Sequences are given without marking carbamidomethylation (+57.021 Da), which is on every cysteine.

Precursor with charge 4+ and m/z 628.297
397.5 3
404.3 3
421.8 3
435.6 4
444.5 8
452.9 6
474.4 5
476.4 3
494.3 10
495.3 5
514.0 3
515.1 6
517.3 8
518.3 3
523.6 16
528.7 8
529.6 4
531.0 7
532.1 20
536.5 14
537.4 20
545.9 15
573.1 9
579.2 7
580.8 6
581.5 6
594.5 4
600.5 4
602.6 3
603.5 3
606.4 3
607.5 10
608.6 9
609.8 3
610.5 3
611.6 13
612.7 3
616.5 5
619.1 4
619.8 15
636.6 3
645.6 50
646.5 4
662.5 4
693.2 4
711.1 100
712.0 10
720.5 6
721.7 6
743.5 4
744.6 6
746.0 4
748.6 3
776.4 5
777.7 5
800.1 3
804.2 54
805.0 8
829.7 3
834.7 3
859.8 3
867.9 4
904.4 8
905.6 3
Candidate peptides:
- FEHTFNQWMENIRDWTISR (confidence 99%)
Modified residues: none; Calculated monoisotopic mass: 2509.1597 Da; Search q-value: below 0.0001; Protein: Valine--tRNA ligase (valS, A6QHJ8); Position in protein: 387-405; Precursor neutral mass: 2509.159 Da; Order taken from the database: F1-N6, E10-R19
What each peak is: y10++ = 645.6, y11++ = 711.1, y12++ = 804.2, y12+++ = 536.5, b6 = 776.4, b7 = 904.4, b8++ = 545.9, b9++ = 611.6, b7 iso1 = 905.6

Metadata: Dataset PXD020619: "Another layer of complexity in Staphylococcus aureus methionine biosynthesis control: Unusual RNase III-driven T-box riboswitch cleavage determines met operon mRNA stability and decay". This one is from Staphylococcus aureus subsp. aureus str. Newman. Proteins were cut into peptides with trypsin. Acquired with CID fragmentation. The fragment scans are low resolution (about ±0.5 m/z).